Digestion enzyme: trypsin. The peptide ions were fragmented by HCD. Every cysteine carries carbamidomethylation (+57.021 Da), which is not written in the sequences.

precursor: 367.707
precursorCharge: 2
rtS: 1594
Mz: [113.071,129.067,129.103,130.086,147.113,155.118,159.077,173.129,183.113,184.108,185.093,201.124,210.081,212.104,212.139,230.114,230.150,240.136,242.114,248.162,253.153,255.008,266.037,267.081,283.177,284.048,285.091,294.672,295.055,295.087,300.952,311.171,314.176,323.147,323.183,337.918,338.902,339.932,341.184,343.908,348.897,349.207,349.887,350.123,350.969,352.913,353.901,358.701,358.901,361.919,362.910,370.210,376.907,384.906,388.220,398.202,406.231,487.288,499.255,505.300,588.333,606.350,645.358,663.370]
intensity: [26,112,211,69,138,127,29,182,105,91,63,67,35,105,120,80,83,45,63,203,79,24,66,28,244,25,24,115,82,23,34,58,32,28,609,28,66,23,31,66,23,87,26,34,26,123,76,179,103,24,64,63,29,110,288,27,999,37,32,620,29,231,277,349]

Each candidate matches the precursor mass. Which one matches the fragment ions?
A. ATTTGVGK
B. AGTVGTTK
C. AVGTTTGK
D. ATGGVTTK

Choose B, AGTVGTTK. b and y ions that find a matching peak: 2 for A, 10 for B, 3 for C and 7 for D.

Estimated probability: 99%
Ion assignments: 147.113 is y1+, 248.162 is y2+, 349.207 is y3+, 406.231 is y4+, 505.300 is y5+, 253.153 is y5++, 606.350 is y6+, 663.370 is y7+, 129.067 is b2+, 230.114 is b3+, 129.103 is y1-H2O+, 130.086 is y1-NH3+, 230.150 is y2-H2O+, 388.220 is y4-H2O+, 487.288 is y5-H2O+, 588.333 is y6-H2O+, 294.672 is y6-H2O++, 645.358 is y7-H2O+, 323.183 is y7-H2O++, 212.104 is b3-H2O+, 311.171 is b4-H2O+, 358.701 is prec-H2O++, 159.077 is GT internal, 173.129 is TV-CO internal, 183.113 is TV-H2O internal, 201.124 is TV internal